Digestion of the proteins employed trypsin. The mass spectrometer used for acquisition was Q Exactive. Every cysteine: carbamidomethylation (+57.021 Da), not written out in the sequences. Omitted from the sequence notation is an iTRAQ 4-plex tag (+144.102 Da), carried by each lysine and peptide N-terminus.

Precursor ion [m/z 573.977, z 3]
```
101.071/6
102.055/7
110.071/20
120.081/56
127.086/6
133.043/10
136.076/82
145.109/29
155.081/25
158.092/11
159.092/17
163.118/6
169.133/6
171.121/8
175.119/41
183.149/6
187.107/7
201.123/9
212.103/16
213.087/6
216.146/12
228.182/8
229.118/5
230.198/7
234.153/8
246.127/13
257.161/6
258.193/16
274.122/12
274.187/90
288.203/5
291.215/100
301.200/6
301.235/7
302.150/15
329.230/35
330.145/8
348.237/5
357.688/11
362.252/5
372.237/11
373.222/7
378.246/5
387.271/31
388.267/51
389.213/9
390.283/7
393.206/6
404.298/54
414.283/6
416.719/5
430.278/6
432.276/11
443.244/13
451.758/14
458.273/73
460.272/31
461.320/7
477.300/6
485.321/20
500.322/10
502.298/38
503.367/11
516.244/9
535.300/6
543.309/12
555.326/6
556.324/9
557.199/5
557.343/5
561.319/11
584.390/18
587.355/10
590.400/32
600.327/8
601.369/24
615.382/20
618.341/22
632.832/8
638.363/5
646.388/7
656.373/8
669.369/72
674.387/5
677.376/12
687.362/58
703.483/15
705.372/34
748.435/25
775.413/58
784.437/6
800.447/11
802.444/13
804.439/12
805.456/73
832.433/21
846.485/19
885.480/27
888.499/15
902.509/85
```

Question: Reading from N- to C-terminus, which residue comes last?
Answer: Residue: arginine (R).

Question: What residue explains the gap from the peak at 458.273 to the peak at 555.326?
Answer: Gap: 97.053 | Match: proline (P) | Residue mass: 97.053

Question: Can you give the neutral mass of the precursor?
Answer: Result 1718.909 Da; calc: (m/z − 1.00728) × 3.

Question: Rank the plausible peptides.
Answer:
  LAEPNYLCLLDVR (confident, 99%)

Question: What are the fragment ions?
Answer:
y2 274.187
imm. Y 136.076
b3 458.273
b5 669.369
y6 775.413
y1 175.119
y4 502.298
b2 329.230
cleaved tag 145.109
b6 832.433
y5 615.382
b1 258.193
y7 888.499
a6 804.439
y1-NH3 158.092
imm. C(cam) 133.043
y3 389.213
a1 230.198
imm. E 102.055
a2 301.235
a3 430.278
b4 555.326
y2-NH3 257.161

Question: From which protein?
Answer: Serine/threonine/tyrosine interacting-like 1 (Styxl1, Q9DAR2), residues 25 to 37.